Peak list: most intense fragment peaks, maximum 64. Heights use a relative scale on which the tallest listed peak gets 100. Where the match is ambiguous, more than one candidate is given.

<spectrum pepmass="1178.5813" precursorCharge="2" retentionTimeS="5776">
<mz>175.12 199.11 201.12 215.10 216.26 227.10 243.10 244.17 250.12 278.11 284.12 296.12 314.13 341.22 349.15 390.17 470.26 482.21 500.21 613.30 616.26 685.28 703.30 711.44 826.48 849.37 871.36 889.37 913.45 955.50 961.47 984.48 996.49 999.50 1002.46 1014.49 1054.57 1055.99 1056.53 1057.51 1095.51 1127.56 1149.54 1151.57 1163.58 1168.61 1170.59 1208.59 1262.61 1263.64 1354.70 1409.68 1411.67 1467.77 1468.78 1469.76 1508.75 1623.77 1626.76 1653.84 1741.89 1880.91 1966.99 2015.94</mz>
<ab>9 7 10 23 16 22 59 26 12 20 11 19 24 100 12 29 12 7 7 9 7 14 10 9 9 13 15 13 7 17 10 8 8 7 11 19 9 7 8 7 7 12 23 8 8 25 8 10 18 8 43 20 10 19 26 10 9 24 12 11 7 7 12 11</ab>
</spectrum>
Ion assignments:
- y2, 244.17
- y3, 341.22
- y4, 470.26
- y6, 711.44
- y7, 826.48
- y8, 955.50
- y9, 1054.57
- y10, 1168.61
- y11, 1354.70
- y12, 1467.77
- y13, 1653.84
- y16, 1966.99
- b2, 243.10
- b3, 390.17
- b5, 616.26
- b6, 703.30
- b7, 889.37
- b8, 1002.46
- b16, 2015.94
- b6-H2O, 685.28
- b7-H2O, 871.36
- a2, 215.10
- internal PE-CO, 199.11
- internal PE, 227.10
- internal PES-H2O, 296.12
- internal PES, 314.13
- internal PESWL, 613.30
- y12 iso1, 1468.78
Proposed sequence: (+26)-SEFPESWLWNVEDLKEPPK
Match probability: 85%
Share of listed intensity explained: 60%
Protein's organism: Homo sapiens

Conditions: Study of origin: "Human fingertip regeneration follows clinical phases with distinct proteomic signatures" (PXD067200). Organism of origin: Homo sapiens. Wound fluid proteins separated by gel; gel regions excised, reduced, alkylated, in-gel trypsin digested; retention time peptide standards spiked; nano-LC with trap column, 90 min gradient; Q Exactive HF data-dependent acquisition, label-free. Conditions of this sample: material: wound fluid; clinical group: fingertip amputation wound; treatment: silicone finger cap. The proteins underwent trypsin digestion. Acquisition instrument: Q Exactive HF.